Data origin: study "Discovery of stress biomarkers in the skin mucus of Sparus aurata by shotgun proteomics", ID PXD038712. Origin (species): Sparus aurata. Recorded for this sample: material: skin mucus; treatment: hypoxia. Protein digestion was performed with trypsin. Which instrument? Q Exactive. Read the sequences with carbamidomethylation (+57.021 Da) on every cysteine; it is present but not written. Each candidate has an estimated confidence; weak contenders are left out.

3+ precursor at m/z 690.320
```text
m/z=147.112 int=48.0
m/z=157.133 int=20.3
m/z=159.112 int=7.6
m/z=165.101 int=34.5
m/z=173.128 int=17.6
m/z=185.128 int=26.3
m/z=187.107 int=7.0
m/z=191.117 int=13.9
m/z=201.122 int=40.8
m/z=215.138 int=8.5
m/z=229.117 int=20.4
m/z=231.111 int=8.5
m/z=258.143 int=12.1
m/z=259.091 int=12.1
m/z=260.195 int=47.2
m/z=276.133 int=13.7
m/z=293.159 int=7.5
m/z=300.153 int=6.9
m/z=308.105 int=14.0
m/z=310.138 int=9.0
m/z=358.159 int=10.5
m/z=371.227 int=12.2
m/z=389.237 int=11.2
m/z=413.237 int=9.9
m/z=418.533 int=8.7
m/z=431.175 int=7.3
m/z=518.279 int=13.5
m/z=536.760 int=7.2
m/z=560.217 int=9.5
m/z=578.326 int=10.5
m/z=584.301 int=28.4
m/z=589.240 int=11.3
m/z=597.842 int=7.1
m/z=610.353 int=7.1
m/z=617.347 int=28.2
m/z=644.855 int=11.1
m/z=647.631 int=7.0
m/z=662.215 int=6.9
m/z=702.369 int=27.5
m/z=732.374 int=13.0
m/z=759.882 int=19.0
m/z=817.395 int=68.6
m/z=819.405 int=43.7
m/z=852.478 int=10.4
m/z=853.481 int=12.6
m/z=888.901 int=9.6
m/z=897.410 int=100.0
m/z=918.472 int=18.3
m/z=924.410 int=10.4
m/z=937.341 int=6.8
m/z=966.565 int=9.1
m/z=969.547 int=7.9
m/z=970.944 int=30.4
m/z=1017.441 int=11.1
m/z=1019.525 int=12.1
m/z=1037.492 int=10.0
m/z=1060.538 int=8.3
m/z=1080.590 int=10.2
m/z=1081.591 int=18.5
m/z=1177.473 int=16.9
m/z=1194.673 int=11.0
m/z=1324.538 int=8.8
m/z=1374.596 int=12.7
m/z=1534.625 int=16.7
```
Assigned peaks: y1 +K (147.112), y2 +I (260.195), y3 +E (389.237), y4 +E (518.279), y5 +V (617.347), y6 +D (732.374), y7 +S (819.405), y8 +V (918.472), y9 +T (1019.525), y11++ +RI (644.855), y12++ +D (702.369), y13++ +D (759.882), y14++ +D (817.395), y15++ +C (897.410), y16++ +F (970.944), y16+++ (647.631), b3 +GAF (276.133), b8 (937.341), y3-H2O (371.227), y15-NH3++ (888.901), int VS-CO (159.112), int TV-CO (173.128), int VS (187.107), int TV (201.122), int IT (215.138), int VE (229.117), int EE (259.091), int FC (308.105), int VEE (358.159), int SDVE (431.175)
Suggested sequence: GAFCDDDRITVSDVEEIK
Confidence in the match: very strong
Other possibilities: none
Mods: only the fixed ones | Formula: C86H137N23O34S | Calculated monoisotopic mass: 2067.9419 Da | Cleavages seen: 16 of 17 | Taxon: Sparus aurata | Stretches of unproven order: G1-A2